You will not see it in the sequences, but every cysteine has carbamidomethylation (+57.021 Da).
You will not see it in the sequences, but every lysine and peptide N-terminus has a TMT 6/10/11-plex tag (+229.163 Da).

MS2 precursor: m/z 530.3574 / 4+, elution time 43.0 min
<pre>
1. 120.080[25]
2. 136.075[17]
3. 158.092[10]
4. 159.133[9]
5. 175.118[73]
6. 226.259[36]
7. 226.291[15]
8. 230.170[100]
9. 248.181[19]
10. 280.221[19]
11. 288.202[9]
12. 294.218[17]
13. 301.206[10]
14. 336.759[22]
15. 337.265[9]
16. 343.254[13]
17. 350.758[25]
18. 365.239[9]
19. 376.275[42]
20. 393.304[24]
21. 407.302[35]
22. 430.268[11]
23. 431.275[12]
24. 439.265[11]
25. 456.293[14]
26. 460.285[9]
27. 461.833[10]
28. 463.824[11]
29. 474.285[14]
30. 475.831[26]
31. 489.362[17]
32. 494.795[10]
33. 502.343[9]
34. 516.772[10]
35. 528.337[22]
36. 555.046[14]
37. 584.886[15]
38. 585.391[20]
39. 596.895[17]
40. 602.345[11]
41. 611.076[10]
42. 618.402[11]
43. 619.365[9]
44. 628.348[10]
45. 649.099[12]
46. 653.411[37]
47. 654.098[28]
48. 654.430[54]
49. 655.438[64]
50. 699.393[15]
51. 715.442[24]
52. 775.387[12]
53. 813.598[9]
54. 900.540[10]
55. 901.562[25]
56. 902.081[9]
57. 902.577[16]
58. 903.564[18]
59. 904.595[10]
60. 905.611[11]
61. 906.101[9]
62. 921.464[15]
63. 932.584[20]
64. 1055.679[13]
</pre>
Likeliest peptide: KLIHLEIKPAIR
Reliability: very high, 99%
Modifications: only the fixed ones | Error: -0.8 ppm | Explained intensity: 39%
Peaks accounted for: 230.170 (intact tag), 175.118 (y1), 653.411 (y9^2+), 407.302 (b3^2+), 475.831 (b4^2+), 350.758 (b2^2+), 528.337 (y7^2+), 585.391 (y8^2+ iso1), 294.218 (b1^2+), 596.895 (b6^2+), 584.886 (y8^2+), 555.046 (b8^3+), 456.293 (y4), 1055.679 (y7), 463.824 (y6^2+), 439.265 (y4-NH3), 158.092 (y1-NH3), 611.076 (b10^3+), 813.598 (b3), 288.202 (y2)

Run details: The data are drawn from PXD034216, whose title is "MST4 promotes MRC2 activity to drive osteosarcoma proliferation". The sample comes from Homo sapiens. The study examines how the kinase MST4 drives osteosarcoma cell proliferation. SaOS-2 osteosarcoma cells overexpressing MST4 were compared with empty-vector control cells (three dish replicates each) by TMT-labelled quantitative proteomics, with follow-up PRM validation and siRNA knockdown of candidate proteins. The sample: strain: SaOS-2; material: osteosarcoma cells; tmt mix: MST4 overexpression and empty vector control, three replicates each. Protease used: trypsin. Instrument and fragmentation method: Orbitrap Fusion, HCD.